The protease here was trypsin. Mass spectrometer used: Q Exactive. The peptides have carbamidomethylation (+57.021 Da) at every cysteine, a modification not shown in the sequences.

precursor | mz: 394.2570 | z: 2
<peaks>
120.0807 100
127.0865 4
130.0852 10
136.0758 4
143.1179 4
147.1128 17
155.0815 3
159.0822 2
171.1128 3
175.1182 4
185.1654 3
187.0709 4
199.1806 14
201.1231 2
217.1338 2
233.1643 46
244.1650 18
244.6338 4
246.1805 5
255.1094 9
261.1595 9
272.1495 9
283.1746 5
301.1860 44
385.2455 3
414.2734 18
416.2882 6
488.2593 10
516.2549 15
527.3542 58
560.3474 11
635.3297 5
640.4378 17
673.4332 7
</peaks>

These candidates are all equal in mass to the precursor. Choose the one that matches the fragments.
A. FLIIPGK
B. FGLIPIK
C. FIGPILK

FLIIPGK, listed as A.

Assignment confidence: 98%
Ion assignments: {"120.0807": "immonium F", "527.3542": "y5", "233.1643": "a2", "301.1860": "y3", "414.2734": "y4", "147.1128": "y1", "640.4378": "y6", "130.0852": "y1-NH3", "261.1595": "b2", "283.1746": "y3-H2O", "127.0865": "PG-CO internal", "155.0815": "PG internal"}